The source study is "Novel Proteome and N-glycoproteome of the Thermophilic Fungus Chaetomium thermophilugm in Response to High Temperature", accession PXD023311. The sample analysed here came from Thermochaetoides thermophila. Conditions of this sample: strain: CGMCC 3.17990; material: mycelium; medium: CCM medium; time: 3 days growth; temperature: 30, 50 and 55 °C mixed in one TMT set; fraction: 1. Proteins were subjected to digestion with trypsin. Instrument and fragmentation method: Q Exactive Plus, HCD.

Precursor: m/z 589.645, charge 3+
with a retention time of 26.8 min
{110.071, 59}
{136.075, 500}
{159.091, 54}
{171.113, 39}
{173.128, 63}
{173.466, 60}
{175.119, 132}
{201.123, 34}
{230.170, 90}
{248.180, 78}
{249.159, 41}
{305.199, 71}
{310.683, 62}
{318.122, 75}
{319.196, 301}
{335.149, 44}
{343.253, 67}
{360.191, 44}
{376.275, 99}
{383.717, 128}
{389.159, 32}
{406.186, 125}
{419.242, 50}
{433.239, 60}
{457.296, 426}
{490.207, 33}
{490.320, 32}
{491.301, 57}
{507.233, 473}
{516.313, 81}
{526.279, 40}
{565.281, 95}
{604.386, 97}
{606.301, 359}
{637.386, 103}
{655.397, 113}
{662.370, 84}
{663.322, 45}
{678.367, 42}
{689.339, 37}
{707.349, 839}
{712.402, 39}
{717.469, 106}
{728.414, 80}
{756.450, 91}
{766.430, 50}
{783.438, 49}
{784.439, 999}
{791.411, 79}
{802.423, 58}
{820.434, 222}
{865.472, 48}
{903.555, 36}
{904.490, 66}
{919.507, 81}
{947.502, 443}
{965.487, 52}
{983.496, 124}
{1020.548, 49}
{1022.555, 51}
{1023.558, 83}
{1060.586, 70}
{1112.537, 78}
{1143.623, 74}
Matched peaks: 175.119: y1, 335.149: y2, 406.186: y3, 507.233: y4, 606.301: y5, 707.349: y6, 820.434: y7, 983.496: y8, 1112.537: y9, 343.253: b1, 457.296: b2, 655.397: b4, 784.439: b5, 947.502: b6, 1060.586: b7, 318.122: y2-NH3, 389.159: y3-NH3, 490.207: y4-NH3, 689.339: y6-H2O, 802.423: y7-H2O, 965.487: y8-H2O, 637.386: b4-H2O, 766.430: b5-H2O, 1143.623: b8-H2O, 919.507: a6, 173.128: int. TV-CO, 201.123: int. TV, 136.075: imm Y, 230.170: cleaved tag
Top hit: (tmt)-LNPTEYLTVTAC(cam)R, probability 99%
Mods: a TMT 6/10/11-plex tag on the N-terminus and carbamidomethylation on C12 | Theoretical neutral mass: 1765.9236 Da | Matched intensity: 70% | Source protein: Uncharacterized protein (CTHT_0034160, G0S647) | Residues the ladder does not order: P3-T4